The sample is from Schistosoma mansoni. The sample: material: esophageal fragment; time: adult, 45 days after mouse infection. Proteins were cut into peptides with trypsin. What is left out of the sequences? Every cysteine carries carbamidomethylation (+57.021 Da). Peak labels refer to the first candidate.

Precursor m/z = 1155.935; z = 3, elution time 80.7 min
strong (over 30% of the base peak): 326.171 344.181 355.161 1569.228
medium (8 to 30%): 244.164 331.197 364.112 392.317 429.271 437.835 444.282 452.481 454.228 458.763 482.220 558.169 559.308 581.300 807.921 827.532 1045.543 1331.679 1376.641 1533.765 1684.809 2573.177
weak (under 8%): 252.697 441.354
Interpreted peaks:
m/z 244.164: y2
m/z 331.197: y3
m/z 444.282: y4
m/z 559.308: y5
m/z 1045.543: y9
m/z 1533.765: y13
m/z 344.181: b3
m/z 326.171: b3-H2O
m/z 355.161: PQE internal
m/z 454.228: PQEV internal
Leading candidate: ITEIPQEVSTLQTLEHLNLFNNCIVDISPK 60% or something else 40%